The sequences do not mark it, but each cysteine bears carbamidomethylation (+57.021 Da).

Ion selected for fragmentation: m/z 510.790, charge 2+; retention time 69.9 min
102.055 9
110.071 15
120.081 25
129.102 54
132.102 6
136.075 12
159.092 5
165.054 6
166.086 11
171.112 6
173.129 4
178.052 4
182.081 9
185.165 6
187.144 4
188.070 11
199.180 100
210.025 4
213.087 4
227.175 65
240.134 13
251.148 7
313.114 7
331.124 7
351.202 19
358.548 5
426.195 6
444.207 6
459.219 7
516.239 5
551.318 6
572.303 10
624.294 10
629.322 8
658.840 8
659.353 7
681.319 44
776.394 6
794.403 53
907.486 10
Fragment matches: {"166.086": "y1", "351.202": "y3", "624.294": "y6", "681.319": "y7", "794.403": "y8", "907.486": "y9", "227.175": "b2", "776.394": "y8-H2O", "199.180": "a2", "171.112": "internal-LG", "331.124": "internal-GGSE", "102.055": "immonium E", "120.081": "immonium F"}
Sequence: ILLGGSEKGF (0.99)
PTMs: none
Elemental formula: C47H77N11O14
Intensity explained: 60%
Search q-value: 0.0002
Taxon: Homo sapiens
Precursor neutral mass: 1019.565 Da
Stretches of unproven order: G5-E7, K8-G9

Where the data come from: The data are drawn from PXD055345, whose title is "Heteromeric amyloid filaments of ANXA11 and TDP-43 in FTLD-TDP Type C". Taxon: Homo sapiens. Conditions of this sample: material: prefrontal cortex, sarkosyl-insoluble filament extract; clinical group: FTLD-TDP type C; extract: sarkosyl-insoluble, chymotrypsin digest; fraction: 4. Proteolysis was carried out with chymotrypsin. Run on Q Exactive Plus, fragmented with HCD.